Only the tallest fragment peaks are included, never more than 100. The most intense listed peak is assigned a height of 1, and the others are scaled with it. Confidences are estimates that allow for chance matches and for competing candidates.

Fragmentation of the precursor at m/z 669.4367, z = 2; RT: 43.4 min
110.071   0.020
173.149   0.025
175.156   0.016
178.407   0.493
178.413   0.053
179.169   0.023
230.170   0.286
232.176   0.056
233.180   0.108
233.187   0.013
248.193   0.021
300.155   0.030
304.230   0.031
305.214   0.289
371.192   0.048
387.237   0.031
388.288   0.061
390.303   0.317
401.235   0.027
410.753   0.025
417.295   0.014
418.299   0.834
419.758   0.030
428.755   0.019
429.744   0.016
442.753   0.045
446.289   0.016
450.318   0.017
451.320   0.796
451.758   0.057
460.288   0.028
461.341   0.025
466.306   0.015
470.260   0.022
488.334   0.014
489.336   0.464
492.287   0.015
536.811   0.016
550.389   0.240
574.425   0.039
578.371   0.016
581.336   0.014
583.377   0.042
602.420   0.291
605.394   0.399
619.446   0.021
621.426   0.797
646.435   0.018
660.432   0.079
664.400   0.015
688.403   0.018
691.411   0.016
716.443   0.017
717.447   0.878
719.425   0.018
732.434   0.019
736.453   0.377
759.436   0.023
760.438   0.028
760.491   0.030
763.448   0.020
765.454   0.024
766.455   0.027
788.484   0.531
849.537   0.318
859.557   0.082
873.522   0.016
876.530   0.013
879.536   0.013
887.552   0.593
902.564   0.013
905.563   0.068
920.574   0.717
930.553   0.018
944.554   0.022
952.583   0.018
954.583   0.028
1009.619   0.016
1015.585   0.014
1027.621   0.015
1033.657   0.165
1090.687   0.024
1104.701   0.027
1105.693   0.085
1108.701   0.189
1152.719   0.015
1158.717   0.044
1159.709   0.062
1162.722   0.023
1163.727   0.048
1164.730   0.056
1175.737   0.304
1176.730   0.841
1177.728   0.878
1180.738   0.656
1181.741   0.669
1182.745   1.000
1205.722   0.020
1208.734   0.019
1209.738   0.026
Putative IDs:
1. [TMTpro]-IALDAVK[TMTpro] - high, 99%
Modifications: a TMTpro tag on the N-terminus and a TMTpro tag on K7 | Chemical formula: C49[13C]14H110N10[15N]4O16 | Monoisotopic mass: 1336.8575 Da | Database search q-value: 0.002 | Source protein: T-complex protein 1 subunit gamma (CCT3, P49368) | Location: 175-181 | Protein's organism: Homo sapiens | Observed mass: 1336.859 Da | Cleavage: one end was not made by the enzyme | Order not shown by the fragments: none
Peak labels:
y(1)	451.320
y(2)	550.389
y(3)	621.426
y(4)	736.453
y(5)	849.537
y(6)	920.574
b(1)	418.299
b(2)	489.336
b(3)	602.420
b(4)	717.447
b(5)	788.484
b(6)	887.552
y(4)-NH3	719.425
y(6)-H2O	902.564
a(1)	390.303
a(2)	461.341
a(3)	574.425
a(5)	760.491
a(6)	859.557
precursor-H2O^2+	660.432
internal-ALD	300.155
internal-ALDA	371.192
intact tag	305.214

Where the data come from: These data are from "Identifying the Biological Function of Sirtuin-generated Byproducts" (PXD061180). Sample origin: Homo sapiens. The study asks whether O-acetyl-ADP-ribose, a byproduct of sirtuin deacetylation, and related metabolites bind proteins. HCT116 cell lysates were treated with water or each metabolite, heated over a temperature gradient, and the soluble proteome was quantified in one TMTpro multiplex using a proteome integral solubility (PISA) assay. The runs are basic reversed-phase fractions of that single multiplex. Digest: trypsin. Instrument used: Orbitrap Fusion Lumos. Fragmentation used: HCD.